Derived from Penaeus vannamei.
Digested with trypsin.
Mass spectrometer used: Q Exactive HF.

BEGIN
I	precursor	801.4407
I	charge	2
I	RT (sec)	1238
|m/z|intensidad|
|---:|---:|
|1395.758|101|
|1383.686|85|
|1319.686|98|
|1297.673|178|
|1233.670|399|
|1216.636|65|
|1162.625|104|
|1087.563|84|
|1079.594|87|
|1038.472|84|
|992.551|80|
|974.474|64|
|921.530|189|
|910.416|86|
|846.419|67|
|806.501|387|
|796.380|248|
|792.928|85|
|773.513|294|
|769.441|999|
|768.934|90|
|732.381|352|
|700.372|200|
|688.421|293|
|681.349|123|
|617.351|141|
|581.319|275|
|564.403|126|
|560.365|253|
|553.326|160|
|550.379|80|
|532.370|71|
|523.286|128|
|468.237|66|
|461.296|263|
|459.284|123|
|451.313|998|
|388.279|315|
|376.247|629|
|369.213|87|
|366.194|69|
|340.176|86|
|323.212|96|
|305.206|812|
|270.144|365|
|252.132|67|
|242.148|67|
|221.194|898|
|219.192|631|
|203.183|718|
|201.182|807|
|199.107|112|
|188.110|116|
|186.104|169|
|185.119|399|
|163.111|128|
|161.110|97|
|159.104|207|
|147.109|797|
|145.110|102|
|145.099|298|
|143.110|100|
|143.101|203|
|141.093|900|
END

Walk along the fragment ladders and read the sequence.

The neutral mass is 1600.867 Da for the 2+ precursor at m/z 801.4407.

We read the y series from the C-terminus, starting from water plus a proton (19.018):
y1 451.313: +432.295 = K(+304.21)
y2 564.403: +113.090 = L/I
y4 806.501: +242.098 = tentatively N + Q, order unknown
y5 921.530: +115.029 = maybe D
y6 992.551: +71.021 = A
y7 1079.594: +87.043 = S
Delta (MH+ - last y): 522.28 = tentatively A + M(+15.99), or M + S, after taking off the terminal +304.21, order unknown

b series, read from the N-terminus, beginning at a proton (1.007):
b1 376.247: +375.240 = A with the terminal +304.21
b2 523.286: +147.039 = M(+15.99)
b4 681.349: +158.063 = tentatively A + S, or G + T, order unknown
b5 796.380: +115.031 = maybe D
b6 910.416: +114.036 = N
b7 1038.472: +128.056 = Q
From the final b ion to the full peptide (MH+, water subtracted): 545.39 = tentatively K(+304.21) + L/I, order unknown

Together the steps give (itraq8)-AM(ox)SA[115.031]NQLK(itraq8), with each open stretch written as its mass. L is written for L/I.

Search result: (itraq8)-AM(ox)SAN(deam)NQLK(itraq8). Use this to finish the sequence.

- N(deam): calculated 115.027, observed 115.031
Its calculated mass is 1600.870 Da, and the precursor gives 1600.867.

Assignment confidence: 99%
Peak assignments: 451.313 [y(1)], 564.403 [y(2)], 806.501 [y(4)], 921.530 [y(5)], 992.551 [y(6)], 1079.594 [y(7)], 376.247 [b(1)], 523.286 [b(2)], 681.349 [b(4)], 796.380 [b(5)], 910.416 [b(6)], 1038.472 [b(7)], 1162.625 [y(8)-CH4SO], 459.284 [b(2)-CH4SO], 617.351 [b(4)-CH4SO], 732.381 [b(5)-CH4SO], 846.419 [b(6)-CH4SO], 974.474 [b(7)-CH4SO], 1087.563 [b(8)-CH4SO], 769.441 [parent-CH4SO++], 792.928 [parent-NH3++]